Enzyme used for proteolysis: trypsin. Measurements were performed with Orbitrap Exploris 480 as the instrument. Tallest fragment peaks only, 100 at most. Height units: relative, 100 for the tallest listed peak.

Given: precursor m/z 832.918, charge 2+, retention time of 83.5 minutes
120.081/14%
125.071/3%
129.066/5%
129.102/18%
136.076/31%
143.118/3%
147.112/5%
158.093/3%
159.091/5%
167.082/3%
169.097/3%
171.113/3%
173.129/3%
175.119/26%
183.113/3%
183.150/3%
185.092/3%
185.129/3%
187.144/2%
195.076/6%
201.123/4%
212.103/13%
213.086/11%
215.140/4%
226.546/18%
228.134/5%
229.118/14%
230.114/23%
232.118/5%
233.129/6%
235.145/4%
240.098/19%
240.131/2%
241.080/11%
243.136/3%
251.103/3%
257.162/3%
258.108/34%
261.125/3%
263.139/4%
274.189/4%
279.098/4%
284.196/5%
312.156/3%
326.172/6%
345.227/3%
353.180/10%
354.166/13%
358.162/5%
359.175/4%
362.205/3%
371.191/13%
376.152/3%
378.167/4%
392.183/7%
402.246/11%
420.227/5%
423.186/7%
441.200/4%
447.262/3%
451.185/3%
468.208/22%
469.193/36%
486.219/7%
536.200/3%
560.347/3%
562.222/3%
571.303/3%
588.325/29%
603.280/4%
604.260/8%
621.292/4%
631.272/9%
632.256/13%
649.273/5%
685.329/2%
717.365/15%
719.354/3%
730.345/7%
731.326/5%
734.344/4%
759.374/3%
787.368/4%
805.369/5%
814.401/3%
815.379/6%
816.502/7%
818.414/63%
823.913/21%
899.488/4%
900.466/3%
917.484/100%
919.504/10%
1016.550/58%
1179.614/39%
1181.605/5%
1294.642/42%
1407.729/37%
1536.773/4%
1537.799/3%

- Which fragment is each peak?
  m/z 175.119: y1+ +R
m/z 274.189: y2+ +V
m/z 345.227: y3+ +A
m/z 402.246: y4+ +G
m/z 588.325: y5+ +W
m/z 717.365: y6+ +E
m/z 818.414: y7+ +T
m/z 917.484: y8+ +V
m/z 1016.550: y9+ +V
m/z 1179.614: y10+ +Y
m/z 1294.642: y11+ +D
m/z 1407.729: y12+ +L
m/z 1536.773: y13+ +E
m/z 258.108: b2+ +QE
m/z 371.191: b3+ +L
m/z 486.219: b4+ +D
m/z 158.093: y1-NH3+
m/z 257.162: y2-NH3+
m/z 571.303: y5-NH3+
m/z 240.098: b2-H2O+
m/z 241.080: b2-NH3+
m/z 353.180: b3-H2O+
m/z 354.166: b3-NH3+
m/z 468.208: b4-H2O+
m/z 469.193: b4-NH3+
m/z 631.272: b5-H2O+
m/z 632.256: b5-NH3+
m/z 730.345: b6-H2O+
m/z 731.326: b6-NH3+
m/z 230.114: a2+
m/z 823.913: p-H2O++
m/z 129.066: internal GA
m/z 143.118: internal AV-CO
m/z 171.113: internal AV
m/z 173.129: internal VT-CO
m/z 183.113: internal VT-H2O
m/z 201.123: internal VT
m/z 215.140: internal EL-CO
m/z 228.134: internal GAV
m/z 229.118: internal LD
m/z 235.145: internal YV-CO
m/z 243.136: internal EL
m/z 251.103: internal DY-CO
m/z 263.139: internal YV
m/z 279.098: internal DY
m/z 358.162: internal ELD
m/z 362.205: internal YVV
m/z 378.167: internal DYV
m/z 392.183: internal LDY
m/z 136.076: immonium Y
m/z 159.091: immonium W

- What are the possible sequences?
  1. QELDYVVTEWGAVR - 99%

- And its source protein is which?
  Acetyl-CoA hydrolase (Ferpe_0634, H9UB70), residues 379 to 392.

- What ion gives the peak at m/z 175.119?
  What appears at m/z 175.119 is y1+, namely the last residue (R), charge 1+.